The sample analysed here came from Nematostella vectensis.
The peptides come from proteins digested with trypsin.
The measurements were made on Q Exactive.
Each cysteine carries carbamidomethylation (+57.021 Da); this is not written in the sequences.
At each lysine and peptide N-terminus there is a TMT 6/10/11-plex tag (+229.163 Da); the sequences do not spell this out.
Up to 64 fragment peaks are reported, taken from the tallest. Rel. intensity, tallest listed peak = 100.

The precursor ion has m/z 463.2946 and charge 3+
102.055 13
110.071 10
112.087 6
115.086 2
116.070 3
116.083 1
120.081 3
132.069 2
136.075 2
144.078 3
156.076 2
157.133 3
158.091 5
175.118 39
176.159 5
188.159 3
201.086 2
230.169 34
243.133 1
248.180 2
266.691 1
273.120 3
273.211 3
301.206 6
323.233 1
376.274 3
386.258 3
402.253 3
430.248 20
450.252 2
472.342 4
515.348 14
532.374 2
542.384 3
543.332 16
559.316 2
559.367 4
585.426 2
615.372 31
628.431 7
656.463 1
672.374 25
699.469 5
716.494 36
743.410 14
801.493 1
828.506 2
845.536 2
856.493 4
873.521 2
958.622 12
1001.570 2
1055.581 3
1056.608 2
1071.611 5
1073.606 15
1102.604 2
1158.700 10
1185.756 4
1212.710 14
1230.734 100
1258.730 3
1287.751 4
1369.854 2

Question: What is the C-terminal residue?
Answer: K (lysine).

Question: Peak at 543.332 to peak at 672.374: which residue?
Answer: The gap comes to 129.042. The residue that fits is glutamate (E), residue mass 129.043.

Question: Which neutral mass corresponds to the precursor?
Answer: 1386.862 Da, which is the difference m/z − 1.00728 multiplied by 3.

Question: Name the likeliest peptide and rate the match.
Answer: AELEAIRK, probability 90%; alternatively AEIEAKLR, probability 10%

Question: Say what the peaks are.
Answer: 102.055 -> imm(E), 112.087 -> imm(R-NH3), 230.169 -> intact tag, 266.691 -> y2(2+), 273.211 -> a1, 301.206 -> b1, 323.233 -> y3(2+), 376.274 -> y1, 402.253 -> a2, 430.248 -> b2, 532.374 -> y2, 543.332 -> b3, 628.431 -> y3-NH3, 672.374 -> b4, 699.469 -> y4-NH3, 716.494 -> y4, 743.410 -> b5, 828.506 -> y5-NH3, 845.536 -> y5, 856.493 -> b6, 958.622 -> y6

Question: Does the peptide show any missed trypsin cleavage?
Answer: 1; cleavage was missed after R7.

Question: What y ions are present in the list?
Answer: y1, y2, y3, y4, y5 and y6.

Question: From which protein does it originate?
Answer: [Histone H3]-trimethyl-L-lysine(4) demethylase (NEMVEDRAFT_v1g191566, A7SN37), residues 671 to 678.